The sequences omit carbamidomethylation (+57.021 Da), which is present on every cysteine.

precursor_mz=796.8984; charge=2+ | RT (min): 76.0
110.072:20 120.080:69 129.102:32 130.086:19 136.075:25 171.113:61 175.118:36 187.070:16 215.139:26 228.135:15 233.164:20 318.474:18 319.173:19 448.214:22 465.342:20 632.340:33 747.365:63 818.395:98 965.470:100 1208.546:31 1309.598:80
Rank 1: VAITDQFADLAEGSR
Est. probability: 99%
Alternatives: none
Molecular formula: C68H109N19O25
Monoisotopic mass: 1591.7842 Da
Precursor neutral mass: 1591.782 Da
Peptide ends: one end was not made by the enzyme
Order not shown by the fragments: V1-A2, D5-Q6, L10-A11, G13-S14
Fragment annotation: y1 at 175.118, y3 at 319.173, y4 at 448.214, y6 at 632.340, y7 at 747.365, y8 at 818.395, y9 at 965.470, y11 at 1208.546, y12 at 1309.598, b2 at 171.113, AD internal at 187.070, IT internal at 215.139, Imm-F at 120.080

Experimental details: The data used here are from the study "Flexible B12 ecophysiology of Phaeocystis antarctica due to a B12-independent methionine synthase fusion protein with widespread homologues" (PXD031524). Sample origin: Phaeocystis antarctica. Proteolysis: trypsin. MS instrument: Q Exactive.